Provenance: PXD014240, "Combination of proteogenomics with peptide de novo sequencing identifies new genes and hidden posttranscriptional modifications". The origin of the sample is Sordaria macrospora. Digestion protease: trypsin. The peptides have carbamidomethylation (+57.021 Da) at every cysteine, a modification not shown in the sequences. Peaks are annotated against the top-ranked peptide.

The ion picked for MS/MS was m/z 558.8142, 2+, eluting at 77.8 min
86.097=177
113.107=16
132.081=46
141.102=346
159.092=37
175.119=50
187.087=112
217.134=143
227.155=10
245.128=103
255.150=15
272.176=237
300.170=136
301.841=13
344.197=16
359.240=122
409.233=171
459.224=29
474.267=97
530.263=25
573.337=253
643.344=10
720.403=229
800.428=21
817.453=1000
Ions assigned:
175.119,y1+ +R
359.240,y3+ +AI
474.267,y4+ +D
573.337,y5+ +V
720.403,y6+ +F
817.453,y7+ +P
409.233,y7++
300.170,b2+ +LW
800.428,y7-NH3+
272.176,a2+
217.134,PF-CO internal
245.128,PF internal
344.197,PFV internal
459.224,PFVD internal
530.263,PFVDA internal
643.344,PFVDAI internal
86.097,L/I immonium
159.092,W immonium
Top hit: LWPFVDAIR, 0.99
Modifications: none
Calculated monoisotopic mass: 1115.6128 Da
Intensity explained: 84%
Cleavages seen: 6 of 8
From protein: Beta-glucosidase cel3A (SMACR_04515, A0A8S8ZR20)
Peptide ends: one end was not made by the enzyme
Residues whose order the peaks leave open: L1-W2, A7-I8